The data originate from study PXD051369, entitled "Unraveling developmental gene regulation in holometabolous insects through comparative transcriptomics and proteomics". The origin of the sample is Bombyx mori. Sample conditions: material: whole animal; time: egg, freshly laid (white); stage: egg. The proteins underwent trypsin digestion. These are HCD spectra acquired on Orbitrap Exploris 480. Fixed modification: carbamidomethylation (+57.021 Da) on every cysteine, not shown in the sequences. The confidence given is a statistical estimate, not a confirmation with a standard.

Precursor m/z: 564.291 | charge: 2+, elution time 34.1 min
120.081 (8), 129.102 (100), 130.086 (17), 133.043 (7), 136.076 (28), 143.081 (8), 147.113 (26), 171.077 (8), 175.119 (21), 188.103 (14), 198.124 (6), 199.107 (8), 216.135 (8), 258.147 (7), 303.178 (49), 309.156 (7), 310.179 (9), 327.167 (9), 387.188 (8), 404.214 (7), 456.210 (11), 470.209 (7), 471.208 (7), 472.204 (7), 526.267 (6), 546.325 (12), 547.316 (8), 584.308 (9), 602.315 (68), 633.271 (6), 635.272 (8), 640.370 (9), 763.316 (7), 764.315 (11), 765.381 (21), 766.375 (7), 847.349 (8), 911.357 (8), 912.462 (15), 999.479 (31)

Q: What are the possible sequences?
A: KSFYPTQEK
How sure: 99%

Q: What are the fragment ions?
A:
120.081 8 immonium F
129.102 100 y1-H2O
130.086 17 y1-NH3
133.043 7 ?
136.076 28 immonium Y
143.081 8 ?
147.113 26 y1
171.077 8 ?
175.119 21 ?
188.103 14 ?
198.124 6 b2-H2O
199.107 8 b2-NH3
216.135 8 b2
258.147 7 y2-H2O
303.178 49 ?
309.156 7 internal PTQ-H2O
310.179 9 ?
327.167 9 internal PTQ
387.188 8 y3-NH3
404.214 7 y3
456.210 11 internal PTQE
470.209 7 ?
471.208 7 ?
472.204 7 ?
526.267 6 b4
546.325 12 ?
547.316 8 ?
584.308 9 y5-H2O
602.315 68 y5
633.271 6 ?
635.272 8 ?
640.370 9 ?
763.316 7 ?
764.315 11 ?
765.381 21 y6
766.375 7 ?
847.349 8 ?
911.357 8 ?
912.462 15 ?
999.479 31 y8

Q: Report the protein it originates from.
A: Large ribosomal subunit protein eL6 (A0A8R2C754), residues 93 to 101; the same sequence is also encoded elsewhere (other genes: 1).

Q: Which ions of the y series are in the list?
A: y1, y3, y5, y6 and y8.

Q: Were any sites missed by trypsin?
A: 1 missed, following K1.